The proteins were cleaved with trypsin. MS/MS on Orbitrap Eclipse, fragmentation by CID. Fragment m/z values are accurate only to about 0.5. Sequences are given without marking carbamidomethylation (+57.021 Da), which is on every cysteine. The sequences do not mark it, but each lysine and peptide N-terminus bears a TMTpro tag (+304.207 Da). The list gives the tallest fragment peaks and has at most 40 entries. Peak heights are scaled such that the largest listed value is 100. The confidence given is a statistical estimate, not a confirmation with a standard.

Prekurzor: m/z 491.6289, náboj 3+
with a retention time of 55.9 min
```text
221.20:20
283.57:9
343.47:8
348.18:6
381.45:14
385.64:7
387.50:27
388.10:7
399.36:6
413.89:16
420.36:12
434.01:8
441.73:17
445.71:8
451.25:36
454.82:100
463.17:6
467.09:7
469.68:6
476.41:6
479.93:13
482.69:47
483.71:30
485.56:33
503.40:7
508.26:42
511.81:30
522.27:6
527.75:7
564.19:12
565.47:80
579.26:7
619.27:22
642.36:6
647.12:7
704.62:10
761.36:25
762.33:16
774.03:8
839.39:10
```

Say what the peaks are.
451.25  y1
508.26  y2
565.47  y3
385.64  y5^2
413.89  y6^2
761.36  b6
381.45  b6^2
454.82  b7^2
511.81  b9^2
445.71  b7-H2O^2

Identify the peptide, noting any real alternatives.
VVGSGGFGGK (prob. 99%)

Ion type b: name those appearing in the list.
b6, b7 and b9.

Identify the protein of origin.
Peroxisomal multifunctional enzyme type 2 (Hsd17b4, P51660), residues 462 to 471.

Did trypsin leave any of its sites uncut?
Zero missed sites.

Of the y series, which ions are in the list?
y1, y2, y3, y5 and y6.